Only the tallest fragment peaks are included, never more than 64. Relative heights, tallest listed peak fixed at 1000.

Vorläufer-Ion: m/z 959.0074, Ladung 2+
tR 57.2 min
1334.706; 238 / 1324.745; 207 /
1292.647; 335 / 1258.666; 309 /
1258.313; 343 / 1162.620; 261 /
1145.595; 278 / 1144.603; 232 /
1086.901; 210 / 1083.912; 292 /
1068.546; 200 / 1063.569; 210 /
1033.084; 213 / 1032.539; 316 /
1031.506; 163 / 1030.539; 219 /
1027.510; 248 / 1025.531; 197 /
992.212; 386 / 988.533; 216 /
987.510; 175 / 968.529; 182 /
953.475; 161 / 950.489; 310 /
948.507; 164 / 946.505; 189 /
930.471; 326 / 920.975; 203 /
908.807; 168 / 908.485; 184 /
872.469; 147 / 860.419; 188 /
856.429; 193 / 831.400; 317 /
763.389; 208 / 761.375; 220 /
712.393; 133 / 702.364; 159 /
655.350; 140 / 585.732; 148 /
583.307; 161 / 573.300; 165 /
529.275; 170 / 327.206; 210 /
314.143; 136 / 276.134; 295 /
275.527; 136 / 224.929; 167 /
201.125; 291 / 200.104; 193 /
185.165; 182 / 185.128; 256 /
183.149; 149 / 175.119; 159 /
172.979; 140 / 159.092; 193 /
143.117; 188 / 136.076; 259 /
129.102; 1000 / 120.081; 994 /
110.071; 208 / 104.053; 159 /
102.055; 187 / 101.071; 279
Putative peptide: TVGLKVGDDLM[Oxidation]LVNPSSR
Estimated probability: 0.90
Monoisotopic mass: 1916.0037 Da | Precursor error: -1.8 ppm | Backbone bonds with an ion: 6 of 17 | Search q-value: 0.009 | Protein match: FtsX-like permease family protein (Amuc_0334, B2UMW7) | Measured neutral mass: 1916.000 Da | Order not shown by the fragments: G3-D9, L10-M11, V13-S17
Fragment annotation: y1 175.12 | y9 1032.54 | y17²⁺ 908.49 | b2 201.13 | b11 1145.60 | b11²⁺ 573.30 | b12 1258.67 | precursor-NH3²⁺ 950.49 | imm M 104.05

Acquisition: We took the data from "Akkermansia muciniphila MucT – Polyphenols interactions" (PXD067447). The sample was taken from Akkermansia muciniphila ATCC BAA-835. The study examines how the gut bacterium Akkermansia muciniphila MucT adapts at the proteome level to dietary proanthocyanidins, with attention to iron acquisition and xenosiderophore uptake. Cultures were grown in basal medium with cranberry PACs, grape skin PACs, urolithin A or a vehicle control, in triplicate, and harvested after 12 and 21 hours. The sample: strain: MucT (ATCC BAA-835); material: cells; medium: basal medium; treatment: vehicle control; time: 21 h. Digestion was done with trypsin. Peptides were fragmented with HCD and the spectra were recorded on Orbitrap Exploris 480.